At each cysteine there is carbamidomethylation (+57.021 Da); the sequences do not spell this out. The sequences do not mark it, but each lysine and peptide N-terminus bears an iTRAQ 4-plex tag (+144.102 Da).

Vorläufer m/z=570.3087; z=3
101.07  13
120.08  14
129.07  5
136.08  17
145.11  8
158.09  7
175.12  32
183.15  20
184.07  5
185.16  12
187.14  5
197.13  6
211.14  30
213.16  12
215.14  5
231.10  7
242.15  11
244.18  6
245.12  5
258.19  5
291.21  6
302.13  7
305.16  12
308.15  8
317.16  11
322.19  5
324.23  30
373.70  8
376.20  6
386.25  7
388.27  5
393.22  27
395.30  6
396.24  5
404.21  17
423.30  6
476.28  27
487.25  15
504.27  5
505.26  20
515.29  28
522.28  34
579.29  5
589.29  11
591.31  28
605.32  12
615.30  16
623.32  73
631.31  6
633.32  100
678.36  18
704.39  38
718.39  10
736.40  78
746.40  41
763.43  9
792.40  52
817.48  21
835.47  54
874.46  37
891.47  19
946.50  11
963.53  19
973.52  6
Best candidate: VCTQLQVLTEAFR
Est. probability: 0.99
Other contenders: none found
Molecular formula: C72[13C]3H125N20[15N]O22S
Explained intensity: 59%
Backbone bonds with an ion: 11 of 12
Protein: Peflin (Pef1, Q8BFY6)
Species: Mus musculus
Neutral mass: 1707.904 Da
Identified fragments: y1 at 175.12, y2 at 322.19, y3 at 393.22, y5 at 623.32, y6 at 736.40, y7 at 835.47, y8 at 963.53, b1 at 244.18, b2 at 404.21, b3 at 505.26, b4 at 633.32, b5 at 746.40, b6 at 874.46, b7 at 973.52, y1-NH3 at 158.09, y2-NH3 at 305.16, y3-NH3 at 376.20, y6-H2O at 718.39, y8-NH3 at 946.50, b3-H2O at 487.25, b4-H2O at 615.30, a4 at 605.32, internal-VL-CO at 185.16, internal-LT-CO at 187.14, internal-LT-H2O at 197.13, internal-VL at 213.16, internal-LT at 215.14, internal-TE at 231.10, internal-QL at 242.15, internal-TEA at 302.13, Q immonium at 101.07, F immonium at 120.08, tag ion at 145.11

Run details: Species sampled: Mus musculus. The digestion used trypsin. Spectra were acquired on Q Exactive.